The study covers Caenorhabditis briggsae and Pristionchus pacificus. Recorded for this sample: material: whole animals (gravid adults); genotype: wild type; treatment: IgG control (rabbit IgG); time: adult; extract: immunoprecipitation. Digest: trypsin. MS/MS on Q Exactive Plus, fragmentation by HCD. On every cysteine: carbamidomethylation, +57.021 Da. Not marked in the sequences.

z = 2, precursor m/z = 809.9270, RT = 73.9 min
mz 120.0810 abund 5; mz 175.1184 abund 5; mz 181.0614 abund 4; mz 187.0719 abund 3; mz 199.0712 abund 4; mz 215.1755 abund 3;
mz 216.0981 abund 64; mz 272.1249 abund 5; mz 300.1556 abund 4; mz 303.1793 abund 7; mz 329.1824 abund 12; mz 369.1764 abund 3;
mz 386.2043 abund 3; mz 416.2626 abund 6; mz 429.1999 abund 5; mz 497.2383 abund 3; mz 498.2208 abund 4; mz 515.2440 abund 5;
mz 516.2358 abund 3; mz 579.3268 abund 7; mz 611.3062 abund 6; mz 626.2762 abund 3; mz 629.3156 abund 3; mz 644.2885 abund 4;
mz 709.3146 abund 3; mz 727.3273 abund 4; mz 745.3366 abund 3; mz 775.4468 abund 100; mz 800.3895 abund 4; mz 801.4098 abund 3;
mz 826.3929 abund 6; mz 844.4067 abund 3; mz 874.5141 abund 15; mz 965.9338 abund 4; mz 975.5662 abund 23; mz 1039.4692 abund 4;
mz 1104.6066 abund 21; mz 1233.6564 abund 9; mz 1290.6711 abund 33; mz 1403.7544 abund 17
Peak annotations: y1 +R (175.12) | y2 +Q (303.18) | y3 +I (416.26) | y4 +Y (579.33) | y6 +PV (775.45) | y7 +V (874.51) | y8 +T (975.57) | y9 +E (1104.61) | y10 +E (1233.66) | y11 +G (1290.67) | y12 +L (1403.75) | b2 +SQ (216.10) | b3 +L (329.18) | b4 +G (386.20) | b5 +E (515.24) | b6 +E (644.29) | b7 +T (745.34) | b8 +V (844.41) | b2-NH3 (199.07) | b4-NH3 (369.18) | b5-H2O (497.24) | b5-NH3 (498.22) | b6-H2O (626.28) | b7-H2O (727.33) | b8-H2O (826.39) | prec-NH3++ (801.41) | internal GE (187.07) | internal LGE (300.16) | internal LGEE (429.20)
Peptide: SQLGEETVPVYIQR
Certainty: almost certain
Lower-ranked matches: n/a
Bonds covered: 11 of 13
Organism: Pristionchus pacificus
Neutral mass: 1617.839 Da
Residues whose order the peaks leave open: S1-Q2, P9-V10